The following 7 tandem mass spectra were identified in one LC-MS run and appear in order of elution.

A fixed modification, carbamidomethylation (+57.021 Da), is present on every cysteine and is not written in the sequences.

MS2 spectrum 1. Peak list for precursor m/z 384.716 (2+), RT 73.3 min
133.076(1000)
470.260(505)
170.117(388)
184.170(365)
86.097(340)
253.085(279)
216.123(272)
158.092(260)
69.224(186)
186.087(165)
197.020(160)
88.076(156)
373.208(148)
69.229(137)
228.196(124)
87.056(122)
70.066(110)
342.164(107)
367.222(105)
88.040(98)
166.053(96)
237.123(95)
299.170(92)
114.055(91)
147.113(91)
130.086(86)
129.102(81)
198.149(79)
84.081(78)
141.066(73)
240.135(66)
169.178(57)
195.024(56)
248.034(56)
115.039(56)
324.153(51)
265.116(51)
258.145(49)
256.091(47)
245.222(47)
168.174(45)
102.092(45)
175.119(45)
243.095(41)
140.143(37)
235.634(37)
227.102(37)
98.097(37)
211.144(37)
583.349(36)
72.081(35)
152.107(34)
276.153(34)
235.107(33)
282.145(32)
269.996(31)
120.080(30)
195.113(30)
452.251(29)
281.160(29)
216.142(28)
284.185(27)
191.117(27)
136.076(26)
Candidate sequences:
1. NALPPEK, almost certain, 99%
Chemical formula: C34H57N9O11 | Intensity explained: 33% | Bonds covered: 5 of 6 | Source protein: Heterogeneous nuclear ribonucleoprotein U (hnrnpub, Q5RHQ7) | Observed mass: 767.417 Da
Assignments:
133.076(1000) [none]
470.260(505) [y4]
170.117(388) [none]
184.170(365) [none]
86.097(340) [imm. L/I]
253.085(279) [none]
216.123(272) [none]
158.092(260) [a2]
69.224(186) [none]
186.087(165) [b2]
197.020(160) [none]
88.076(156) [none]
373.208(148) [y3]
69.229(137) [none]
228.196(124) [none]
87.056(122) [a1]
70.066(110) [imm. P]
342.164(107) [none]
367.222(105) [none]
88.040(98) [none]
166.053(96) [none]
237.123(95) [none]
299.170(92) [b3]
114.055(91) [none]
147.113(91) [y1]
130.086(86) [y1-NH3]
129.102(81) [y1-H2O]
198.149(79) [none]
84.081(78) [imm. K-NH3]
141.066(73) [none]
240.135(66) [none]
169.178(57) [none]
195.024(56) [none]
248.034(56) [none]
115.039(56) [none]
324.153(51) [int(PPE)]
265.116(51) [none]
258.145(49) [y2-H2O]
256.091(47) [none]
245.222(47) [none]
168.174(45) [none]
102.092(45) [none]
175.119(45) [none]
243.095(41) [none]
140.143(37) [none]
235.634(37) [y4²⁺]
227.102(37) [none]
98.097(37) [none]
211.144(37) [none]
583.349(36) [y5]
72.081(35) [none]
152.107(34) [none]
276.153(34) [y2]
235.107(33) [none]
282.145(32) [b3-NH3]
269.996(31) [none]
120.080(30) [none]
195.113(30) [none]
452.251(29) [y4-H2O]
281.160(29) [b3-H2O]
216.142(28) [none]
284.185(27) [none]
191.117(27) [none]
136.076(26) [none]

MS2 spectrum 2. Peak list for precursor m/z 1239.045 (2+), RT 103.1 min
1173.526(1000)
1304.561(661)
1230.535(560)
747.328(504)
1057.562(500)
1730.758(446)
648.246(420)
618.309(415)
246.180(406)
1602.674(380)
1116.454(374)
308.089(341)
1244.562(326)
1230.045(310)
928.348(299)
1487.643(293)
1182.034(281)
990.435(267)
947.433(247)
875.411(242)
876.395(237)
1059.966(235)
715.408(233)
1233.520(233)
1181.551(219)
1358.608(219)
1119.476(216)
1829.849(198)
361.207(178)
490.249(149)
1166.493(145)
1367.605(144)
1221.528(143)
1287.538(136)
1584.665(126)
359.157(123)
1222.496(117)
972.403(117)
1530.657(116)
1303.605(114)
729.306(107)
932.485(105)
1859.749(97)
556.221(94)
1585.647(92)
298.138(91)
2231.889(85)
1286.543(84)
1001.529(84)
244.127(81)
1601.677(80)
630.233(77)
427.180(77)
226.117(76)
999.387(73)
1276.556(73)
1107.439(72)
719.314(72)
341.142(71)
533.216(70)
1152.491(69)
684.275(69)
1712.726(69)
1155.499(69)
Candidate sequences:
1. DKDSSDVKDENAPEAEEGAEDVK, almost certain, 99%
Chemical formula: C99H157N27O47 | Intensity explained: 70% | Bonds covered: 15 of 22 | Source protein: Enolase-phosphatase E1 (si:ch211-137a8.4, X1WH50) | Observed mass: 2476.075 Da
Assignments:
1173.526(1000) [y11]
1304.561(661) [b12]
1230.535(560) [precursor-NH3²⁺]
747.328(504) [none]
1057.562(500) [none]
1730.758(446) [none]
648.246(420) [b6]
618.309(415) [y6]
246.180(406) [y2]
1602.674(380) [y15]
1116.454(374) [b21²⁺]
308.089(341) [none]
1244.562(326) [y12]
1230.045(310) [precursor-H2O²⁺]
928.348(299) [none]
1487.643(293) [y14]
1182.034(281) [none]
990.435(267) [b9]
947.433(247) [y9]
875.411(242) [b8]
876.395(237) [y8]
1059.966(235) [y20²⁺]
715.408(233) [none]
1233.520(233) [b11]
1181.551(219) [none]
1358.608(219) [y13]
1119.476(216) [b10]
1829.849(198) [y17]
361.207(178) [y3]
490.249(149) [y4]
1166.493(145) [none]
1367.605(144) [none]
1221.528(143) [none]
1287.538(136) [b12-NH3]
1584.665(126) [b15-NH3]
359.157(123) [b3]
1222.496(117) [none]
972.403(117) [none]
1530.657(116) [b14]
1303.605(114) [none]
729.306(107) [b7-H2O]
932.485(105) [none]
1859.749(97) [b17]
556.221(94) [int(PEAEE)]
1585.647(92) [y15-NH3]
298.138(91) [int(APE)]
2231.889(85) [b21]
1286.543(84) [b12-H2O]
1001.529(84) [none]
244.127(81) [b2]
1601.677(80) [b15]
630.233(77) [b6-H2O]
427.180(77) [int(PEAE)]
226.117(76) [b2-H2O]
999.387(73) [none]
1276.556(73) [a12]
1107.439(72) [b21-H2O²⁺]
719.314(72) [none]
341.142(71) [b3-H2O]
533.216(70) [b5]
1152.491(69) [none]
684.275(69) [none]
1712.726(69) [b16-H2O]
1155.499(69) [y11-H2O]

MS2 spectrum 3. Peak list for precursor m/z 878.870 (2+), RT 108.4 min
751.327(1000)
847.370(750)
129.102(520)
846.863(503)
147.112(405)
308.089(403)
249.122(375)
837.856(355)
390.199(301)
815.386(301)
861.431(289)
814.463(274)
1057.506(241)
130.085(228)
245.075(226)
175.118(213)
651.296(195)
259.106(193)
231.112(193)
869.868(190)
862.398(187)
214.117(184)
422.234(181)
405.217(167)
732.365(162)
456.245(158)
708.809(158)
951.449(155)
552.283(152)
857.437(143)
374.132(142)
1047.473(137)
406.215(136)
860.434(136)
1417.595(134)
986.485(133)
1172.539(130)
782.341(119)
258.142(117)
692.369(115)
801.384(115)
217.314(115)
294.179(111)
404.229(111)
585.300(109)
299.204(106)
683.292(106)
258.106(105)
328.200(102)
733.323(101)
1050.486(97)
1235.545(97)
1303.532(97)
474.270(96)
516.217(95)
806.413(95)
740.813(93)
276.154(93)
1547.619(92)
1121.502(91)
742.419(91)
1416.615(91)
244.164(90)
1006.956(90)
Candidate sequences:
1. EFDEDAEDRM(+15.99)INEK, almost certain, 99%
Chemical formula: C71H109N19O31S | Intensity explained: 37% | Bonds covered: 6 of 13 | Observed mass: 1755.725 Da
Assignments:
751.327(1000) [none]
847.370(750) [precursor-CH4SO²⁺+i]
129.102(520) [y1-H2O]
846.863(503) [precursor-CH4SO²⁺]
147.112(405) [y1]
308.089(403) [none]
249.122(375) [a2]
837.856(355) [none]
390.199(301) [y3]
815.386(301) [none]
861.431(289) [none]
814.463(274) [none]
1057.506(241) [none]
130.085(228) [y1-NH3]
245.075(226) [none]
175.118(213) [none]
651.296(195) [none]
259.106(193) [b2-H2O]
231.112(193) [none]
869.868(190) [precursor-H2O²⁺]
862.398(187) [none]
214.117(184) [none]
422.234(181) [none]
405.217(167) [none]
732.365(162) [none]
456.245(158) [none]
708.809(158) [y12-CH4SO²⁺]
951.449(155) [none]
552.283(152) [none]
857.437(143) [none]
374.132(142) [b3-H2O]
1047.473(137) [none]
406.215(136) [none]
860.434(136) [none]
1417.595(134) [none]
986.485(133) [y8-CH4SO]
1172.539(130) [none]
782.341(119) [none]
258.142(117) [y2-H2O]
692.369(115) [none]
801.384(115) [none]
217.314(115) [none]
294.179(111) [none]
404.229(111) [none]
585.300(109) [none]
299.204(106) [none]
683.292(106) [none]
258.106(105) [none]
328.200(102) [none]
733.323(101) [none]
1050.486(97) [y8]
1235.545(97) [none]
1303.532(97) [b11-CH4SO]
474.270(96) [none]
516.217(95) [none]
806.413(95) [y6]
740.813(93) [y12²⁺]
276.154(93) [y2]
1547.619(92) [none]
1121.502(91) [none]
742.419(91) [y6-CH4SO]
1416.615(91) [y12-CH4SO]
244.164(90) [none]
1006.956(90) [none]

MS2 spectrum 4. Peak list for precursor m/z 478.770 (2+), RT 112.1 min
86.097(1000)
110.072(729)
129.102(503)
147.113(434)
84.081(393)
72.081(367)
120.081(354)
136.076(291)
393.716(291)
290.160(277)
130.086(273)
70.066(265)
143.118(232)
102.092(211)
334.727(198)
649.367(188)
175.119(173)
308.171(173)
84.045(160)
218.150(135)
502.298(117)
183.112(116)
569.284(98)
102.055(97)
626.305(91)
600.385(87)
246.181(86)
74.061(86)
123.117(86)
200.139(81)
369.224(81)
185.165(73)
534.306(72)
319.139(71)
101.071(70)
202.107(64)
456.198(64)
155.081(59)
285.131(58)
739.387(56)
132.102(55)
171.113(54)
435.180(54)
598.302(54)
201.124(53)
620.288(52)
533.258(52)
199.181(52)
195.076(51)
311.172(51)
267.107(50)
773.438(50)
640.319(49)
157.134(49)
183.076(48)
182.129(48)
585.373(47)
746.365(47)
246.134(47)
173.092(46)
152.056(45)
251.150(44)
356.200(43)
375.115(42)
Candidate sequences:
1. GLHFGNLAK, almost certain, 99%
Chemical formula: C44H69N13O11 | Intensity explained: 59% | Bonds covered: 6 of 8 | Source protein: Cytochrome b-c1 complex subunit 8 (uqcrq, F1QEJ5) | Observed mass: 955.525 Da
Assignments:
86.097(1000) [imm. L/I]
110.072(729) [imm. H]
129.102(503) [y1-H2O]
147.113(434) [y1]
84.081(393) [imm. K-NH3]
72.081(367) [none]
120.081(354) [imm. F]
136.076(291) [none]
393.716(291) [y7²⁺]
290.160(277) [b3-H2O]
130.086(273) [y1-NH3]
70.066(265) [none]
143.118(232) [a2]
102.092(211) [none]
334.727(198) [none]
649.367(188) [y6]
175.119(173) [none]
308.171(173) [b3]
84.045(160) [none]
218.150(135) [y2]
502.298(117) [y5]
183.112(116) [none]
569.284(98) [none]
102.055(97) [none]
626.305(91) [b6]
600.385(87) [none]
246.181(86) [none]
74.061(86) [none]
123.117(86) [none]
200.139(81) [y2-H2O]
369.224(81) [none]
185.165(73) [none]
534.306(72) [none]
319.139(71) [int(FGN)]
101.071(70) [none]
202.107(64) [none]
456.198(64) [int(HFGN)]
155.081(59) [none]
285.131(58) [none]
739.387(56) [b7]
132.102(55) [none]
171.113(54) [b2]
435.180(54) [none]
598.302(54) [none]
201.124(53) [y2-NH3]
620.288(52) [none]
533.258(52) [none]
199.181(52) [none]
195.076(51) [none]
311.172(51) [none]
267.107(50) [none]
773.438(50) [none]
640.319(49) [none]
157.134(49) [none]
183.076(48) [none]
182.129(48) [none]
585.373(47) [none]
746.365(47) [none]
246.134(47) [none]
173.092(46) [none]
152.056(45) [none]
251.150(44) [int(LH)]
356.200(43) [none]
375.115(42) [none]

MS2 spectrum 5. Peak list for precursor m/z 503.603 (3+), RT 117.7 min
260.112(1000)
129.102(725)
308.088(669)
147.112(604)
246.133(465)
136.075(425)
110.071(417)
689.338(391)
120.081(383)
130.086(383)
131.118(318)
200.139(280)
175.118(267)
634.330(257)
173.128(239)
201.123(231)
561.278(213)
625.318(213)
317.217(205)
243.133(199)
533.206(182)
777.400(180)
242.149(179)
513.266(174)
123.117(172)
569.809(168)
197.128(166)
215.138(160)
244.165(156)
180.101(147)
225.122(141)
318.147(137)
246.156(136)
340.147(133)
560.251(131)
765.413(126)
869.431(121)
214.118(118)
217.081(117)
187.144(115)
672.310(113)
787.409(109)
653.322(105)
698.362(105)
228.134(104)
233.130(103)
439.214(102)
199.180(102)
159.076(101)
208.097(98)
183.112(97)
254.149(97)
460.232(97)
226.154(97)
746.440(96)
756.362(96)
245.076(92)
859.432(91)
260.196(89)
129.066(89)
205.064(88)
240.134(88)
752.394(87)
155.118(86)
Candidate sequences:
1. LQELHNRWDGLK, almost certain, 99%
Chemical formula: C67H105N21O19 | Intensity explained: 26% | Bonds covered: 7 of 11 | Source protein: Spectrin alpha chain, non-erythrocytic 1 (sptan1, A0A8M9PQF2) | Observed mass: 1507.787 Da
Assignments:
260.112(1000) [none]
129.102(725) [y1-H2O]
308.088(669) [none]
147.112(604) [y1]
246.133(465) [none]
136.075(425) [none]
110.071(417) [imm. H]
689.338(391) [none]
120.081(383) [none]
130.086(383) [y1-NH3]
131.118(318) [none]
200.139(280) [none]
175.118(267) [none]
634.330(257) [y10²⁺]
173.128(239) [none]
201.123(231) [none]
561.278(213) [none]
625.318(213) [none]
317.217(205) [y3]
243.133(199) [none]
533.206(182) [none]
777.400(180) [none]
242.149(179) [b2]
513.266(174) [y8²⁺]
123.117(172) [none]
569.809(168) [y9²⁺]
197.128(166) [none]
215.138(160) [none]
244.165(156) [none]
180.101(147) [none]
225.122(141) [b2-NH3]
318.147(137) [none]
246.156(136) [none]
340.147(133) [none]
560.251(131) [none]
765.413(126) [none]
869.431(121) [none]
214.118(118) [none]
217.081(117) [none]
187.144(115) [none]
672.310(113) [none]
787.409(109) [none]
653.322(105) [none]
698.362(105) [y11²⁺]
228.134(104) [none]
233.130(103) [none]
439.214(102) [none]
199.180(102) [none]
159.076(101) [none]
208.097(98) [none]
183.112(97) [none]
254.149(97) [none]
460.232(97) [none]
226.154(97) [none]
746.440(96) [none]
756.362(96) [none]
245.076(92) [none]
859.432(91) [none]
260.196(89) [y2]
129.066(89) [none]
205.064(88) [none]
240.134(88) [none]
752.394(87) [none]
155.118(86) [none]

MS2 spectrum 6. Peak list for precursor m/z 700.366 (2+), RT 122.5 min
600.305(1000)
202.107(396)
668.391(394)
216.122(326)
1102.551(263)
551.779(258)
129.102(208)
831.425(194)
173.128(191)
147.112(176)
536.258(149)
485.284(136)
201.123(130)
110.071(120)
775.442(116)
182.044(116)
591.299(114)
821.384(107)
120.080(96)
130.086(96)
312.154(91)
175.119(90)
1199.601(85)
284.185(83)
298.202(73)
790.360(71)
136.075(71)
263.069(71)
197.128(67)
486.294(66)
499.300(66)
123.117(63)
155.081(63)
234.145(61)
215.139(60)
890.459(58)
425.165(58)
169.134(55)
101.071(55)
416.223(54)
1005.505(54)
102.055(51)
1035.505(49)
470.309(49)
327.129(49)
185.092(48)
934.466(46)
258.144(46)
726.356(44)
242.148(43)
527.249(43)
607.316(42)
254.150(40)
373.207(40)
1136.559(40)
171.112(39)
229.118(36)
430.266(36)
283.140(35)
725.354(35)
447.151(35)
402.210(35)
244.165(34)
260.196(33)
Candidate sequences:
1. SLPPDDFRPVEK, almost certain, 98%
Chemical formula: C63H98N16O20 | Intensity explained: 42% | Bonds covered: 5 of 11 | Source protein: Myelin expression factor 2 (myef2, Q32PS6) | Observed mass: 1398.717 Da
Assignments:
600.305(1000) [y10²⁺]
202.107(396) [none]
668.391(394) [none]
216.122(326) [none]
1102.551(263) [y9]
551.779(258) [y9²⁺]
129.102(208) [y1-H2O]
831.425(194) [none]
173.128(191) [a2]
147.112(176) [y1]
536.258(149) [none]
485.284(136) [none]
201.123(130) [b2]
110.071(120) [none]
775.442(116) [y6]
182.044(116) [none]
591.299(114) [y10-H2O²⁺]
821.384(107) [none]
120.080(96) [imm. F]
130.086(96) [y1-NH3]
312.154(91) [none]
175.119(90) [none]
1199.601(85) [y10]
284.185(83) [none]
298.202(73) [none]
790.360(71) [none]
136.075(71) [none]
263.069(71) [none]
197.128(67) [none]
486.294(66) [none]
499.300(66) [none]
123.117(63) [none]
155.081(63) [none]
234.145(61) [none]
215.139(60) [none]
890.459(58) [none]
425.165(58) [int(PPDD)]
169.134(55) [none]
101.071(55) [none]
416.223(54) [none]
1005.505(54) [y8]
102.055(51) [imm. E]
1035.505(49) [none]
470.309(49) [none]
327.129(49) [none]
185.092(48) [none]
934.466(46) [none]
258.144(46) [y2-H2O]
726.356(44) [none]
242.148(43) [none]
527.249(43) [none]
607.316(42) [none]
254.150(40) [none]
373.207(40) [none]
1136.559(40) [none]
171.112(39) [none]
229.118(36) [none]
430.266(36) [none]
283.140(35) [none]
725.354(35) [none]
447.151(35) [none]
402.210(35) [none]
244.165(34) [none]
260.196(33) [none]

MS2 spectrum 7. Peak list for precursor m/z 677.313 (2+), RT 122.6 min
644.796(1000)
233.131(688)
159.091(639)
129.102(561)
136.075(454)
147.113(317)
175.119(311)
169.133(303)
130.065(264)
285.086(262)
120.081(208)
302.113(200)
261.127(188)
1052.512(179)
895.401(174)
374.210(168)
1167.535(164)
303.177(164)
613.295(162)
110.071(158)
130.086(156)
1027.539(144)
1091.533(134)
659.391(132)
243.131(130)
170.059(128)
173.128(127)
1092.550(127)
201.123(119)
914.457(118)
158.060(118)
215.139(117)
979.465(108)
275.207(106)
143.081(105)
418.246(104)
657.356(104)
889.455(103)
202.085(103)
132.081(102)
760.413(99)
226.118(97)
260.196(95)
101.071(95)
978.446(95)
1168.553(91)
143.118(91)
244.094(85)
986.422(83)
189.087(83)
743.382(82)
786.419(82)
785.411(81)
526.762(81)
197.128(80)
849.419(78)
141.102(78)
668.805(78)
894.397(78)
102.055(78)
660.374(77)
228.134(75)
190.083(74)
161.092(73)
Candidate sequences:
1. WDYENNAWKK, almost certain, 99%
Chemical formula: C63H84N16O18 | Intensity explained: 30% | Bonds covered: 6 of 9 | Source protein: Cytochrome c oxidase subunit 4 (cox4i1, Q6TNV0) | Observed mass: 1352.611 Da
Assignments:
644.796(1000) [none]
233.131(688) [none]
159.091(639) [imm. W]
129.102(561) [y1-H2O]
136.075(454) [imm. Y]
147.113(317) [y1]
175.119(311) [none]
169.133(303) [none]
130.065(264) [none]
285.086(262) [none]
120.081(208) [none]
302.113(200) [b2]
261.127(188) [none]
1052.512(179) [y8]
895.401(174) [none]
374.210(168) [none]
1167.535(164) [y9]
303.177(164) [none]
613.295(162) [none]
110.071(158) [none]
130.086(156) [y1-NH3]
1027.539(144) [none]
1091.533(134) [none]
659.391(132) [none]
243.131(130) [none]
170.059(128) [none]
173.128(127) [none]
1092.550(127) [none]
201.123(119) [none]
914.457(118) [none]
158.060(118) [none]
215.139(117) [none]
979.465(108) [none]
275.207(106) [y2]
143.081(105) [none]
418.246(104) [none]
657.356(104) [none]
889.455(103) [y7]
202.085(103) [none]
132.081(102) [none]
760.413(99) [y6]
226.118(97) [none]
260.196(95) [none]
101.071(95) [none]
978.446(95) [none]
1168.553(91) [none]
143.118(91) [none]
244.094(85) [none]
986.422(83) [none]
189.087(83) [none]
743.382(82) [y6-NH3]
786.419(82) [none]
785.411(81) [none]
526.762(81) [y8²⁺]
197.128(80) [none]
849.419(78) [none]
141.102(78) [none]
668.805(78) [precursor-NH3²⁺]
894.397(78) [none]
102.055(78) [imm. E]
660.374(77) [none]
228.134(75) [none]
190.083(74) [none]
161.092(73) [none]

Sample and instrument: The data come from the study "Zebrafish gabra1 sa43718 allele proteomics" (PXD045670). The sample derives from Danio rerio. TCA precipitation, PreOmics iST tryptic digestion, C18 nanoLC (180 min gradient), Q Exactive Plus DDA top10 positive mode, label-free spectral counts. Experimental condition: material: whole brain homogenate. The protease here was trypsin.